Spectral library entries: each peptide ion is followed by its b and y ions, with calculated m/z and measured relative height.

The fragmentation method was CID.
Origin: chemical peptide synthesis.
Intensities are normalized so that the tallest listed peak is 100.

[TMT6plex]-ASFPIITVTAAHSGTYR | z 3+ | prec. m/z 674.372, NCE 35
- [301.207,1] <b1>
- [338.182,2] <y2>
- [360.675,12] <y6^2>
- [388.239,4] <b2>
- [396.193,4] <y7^2>
- [431.712,8] <y8^2>
- [439.230,2] <y3>
- [482.236,21] <y9^2>
- [496.251,23] <y4>
- [531.770,11] <y10^2>
- [535.308,39] <b3>
- [582.294,23] <y11^2>
- [583.283,51] <y5>
- [632.361,3] <b4>
- [638.836,12] <y12^2>
- [720.342,100] <y6>
- [743.904,4] <y14^2>
- [745.445,88] <b5>
- [763.432,24] <b13^2>
- [791.379,67] <y7>
- [791.943,32] <b14^2>
- [817.438,2] <y15^2>
- [842.467,5] <b15^2>
- [858.529,48] <b6>
- [860.954,7] <y16^2>
- [862.417,46] <y8>
- [923.999,6] <b16^2>
- [959.576,16] <b7>
- [963.464,78] <y9>
- [1058.645,5] <b8>
- [1062.533,13] <y10>
- [1159.692,4] <b9>
- [1163.580,14] <y11>
- [1230.729,2] <b10>
- [1276.664,3] <y12>
- [1301.767,10] <b11>

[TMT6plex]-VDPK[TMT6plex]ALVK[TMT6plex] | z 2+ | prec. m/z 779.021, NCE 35
- [329.239,2] <b1>
- [376.276,5] <y1>
- [444.266,21] <b2>
- [475.344,2] <y2>
- [541.852,2] <b6^2>
- [557.392,100] <y6^2>
- [588.428,2] <y3>
- [591.387,2] <b7^2>
- [614.905,4] <y7^2>
- [659.465,3] <y4>
- [969.613,1] <b5>
- [1082.697,2] <b6>
- [1113.776,26] <y6>
- [1181.766,3] <b7>
- [1228.803,3] <y7>

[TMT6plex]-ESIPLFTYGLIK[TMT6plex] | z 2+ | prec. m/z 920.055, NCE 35
- [359.213,10] <b1>
- [376.276,14] <y1>
- [446.245,30] <b2>
- [489.360,7] <y2>
- [559.329,38] <b3>
- [602.444,3] <y3>
- [640.894,1] <y9^2>
- [656.382,2] <b4>
- [659.465,11] <y4>
- [769.466,11] <b5>
- [822.529,9] <y5>
- [923.576,2] <y6>
- [1017.582,5] <b7>
- [1070.645,11] <y7>
- [1180.645,3] <b8>
- [1183.729,3] <y8>
- [1237.667,4] <b9>
- [1280.782,100] <y9>
- [1350.751,8] <b10>
- [1393.866,4] <y10>
- [1463.835,10] <b11>
- [1480.898,8] <y11>

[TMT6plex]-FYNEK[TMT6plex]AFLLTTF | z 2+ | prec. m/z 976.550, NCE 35
- [377.239,3] <b1>
- [540.302,3] <b2>
- [606.345,15] <b6^2>
- [654.345,2] <b3>
- [679.879,58] <b7^2>
- [736.421,53] <b8^2>
- [783.387,7] <b4>
- [792.963,100] <b9^2>
- [812.455,1] <y7>
- [843.487,58] <b10^2>
- [894.011,18] <b11^2>
- [1140.645,3] <b5>
- [1169.713,4] <y8>
- [1211.682,4] <b6>
- [1298.756,1] <y9>
- [1358.751,5] <b7>
- [1412.799,2] <y10>
- [1471.835,3] <b8>
- [1575.862,2] <y11>
- [1584.919,2] <b9>

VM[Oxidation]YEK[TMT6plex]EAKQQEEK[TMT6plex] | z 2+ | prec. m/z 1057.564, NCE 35
- [376.276,18] <y1>
- [505.318,11] <y2>
- [513.262,1] <b6^2>
- [545.309,6] <y7^2>
- [548.781,1] <b7^2>
- [634.361,5] <y3>
- [676.858,12] <b9^2>
- [740.887,2] <b10^2>
- [762.419,2] <y4>
- [788.459,2] <y9^2>
- [805.408,2] <b11^2>
- [852.980,2] <y10^2>
- [869.930,10] <b12^2>
- [890.478,1] <y5>
- [896.475,1] <b5>
- [934.512,3] <y11^2>
- [1008.030,100] <y12^2>
- [1018.573,3] <y6>
- [1025.517,93] <b6>
- [1089.610,2] <y7>
- [1480.767,2] <b10>
- [1609.809,5] <b11>
- [1738.852,6] <b12>

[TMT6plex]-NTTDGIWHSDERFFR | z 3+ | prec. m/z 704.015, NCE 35
- [313.182,8] <y4^2>
- [322.187,3] <y2>
- [344.213,3] <b1>
- [377.703,35] <y5^2>
- [435.217,4] <y6^2>
- [445.261,2] <b2>
- [469.256,9] <y3>
- [478.733,3] <y7^2>
- [546.308,3] <b3>
- [547.262,11] <y8^2>
- [577.793,7] <b8^2>
- [621.309,5] <b9^2>
- [625.357,6] <y4>
- [640.302,11] <y9^2>
- [661.335,65] <b4>
- [678.823,12] <b10^2>
- [718.357,11] <b5>
- [725.355,100] <y11^2>
- [743.344,4] <b11^2>
- [754.399,12] <y5>
- [782.868,3] <y12^2>
- [821.395,4] <b12^2>
- [831.441,20] <b6>
- [833.392,5] <y13^2>
- [869.426,2] <y6>
- [883.916,7] <y14^2>
- [894.929,2] <b13^2>
- [956.458,5] <y7>
- [968.463,28] <b14^2>
- [1017.520,13] <b7>
- [1093.517,1] <y8>
- [1154.579,1] <b8>
- [1356.638,11] <b10>
- [1485.681,1] <b11>

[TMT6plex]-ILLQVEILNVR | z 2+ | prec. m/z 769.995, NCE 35
- [274.187,3] <y2>
- [343.254,54] <b1>
- [388.230,7] <y3>
- [456.338,59] <b2>
- [485.788,1] <y8^2>
- [501.314,13] <y4>
- [542.330,2] <y9^2>
- [569.422,48] <b3>
- [598.872,2] <y10^2>
- [614.398,54] <y5>
- [697.481,57] <b4>
- [743.441,31] <y6>
- [796.549,28] <b5>
- [842.509,38] <y7>
- [925.592,65] <b6>
- [970.568,52] <y8>
- [1038.676,29] <b7>
- [1083.652,66] <y9>
- [1151.760,17] <b8>
- [1196.736,100] <y10>
- [1265.803,11] <b9>
- [1364.871,15] <b10>

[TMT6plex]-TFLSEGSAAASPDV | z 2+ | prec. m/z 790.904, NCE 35
- [233.113,2] <y2>
- [330.166,64] <y3>
- [331.218,16] <b1>
- [417.198,55] <y4>
- [488.235,7] <y5>
- [559.272,17] <y6>
- [591.370,9] <b3>
- [630.309,6] <y7>
- [678.402,6] <b4>
- [717.341,3] <y8>
- [774.363,6] <y9>
- [807.445,4] <b5>
- [864.466,1] <b6>
- [903.405,4] <y10>
- [951.498,5] <b7>
- [990.437,3] <y11>
- [1022.536,16] <b8>
- [1093.573,27] <b9>
- [1103.521,1] <y12>
- [1164.610,84] <b10>
- [1251.642,100] <b11>

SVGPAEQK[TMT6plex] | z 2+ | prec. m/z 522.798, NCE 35
- [376.276,9] <y1>
- [401.237,18] <y5^2>
- [412.219,2] <b5>
- [429.748,100] <y6^2>
- [479.282,2] <y7^2>
- [504.334,16] <y2>
- [541.262,2] <b6>
- [633.377,6] <y3>
- [669.320,2] <b7>
- [704.414,1] <y4>
- [801.467,1] <y5>
- [858.488,3] <y6>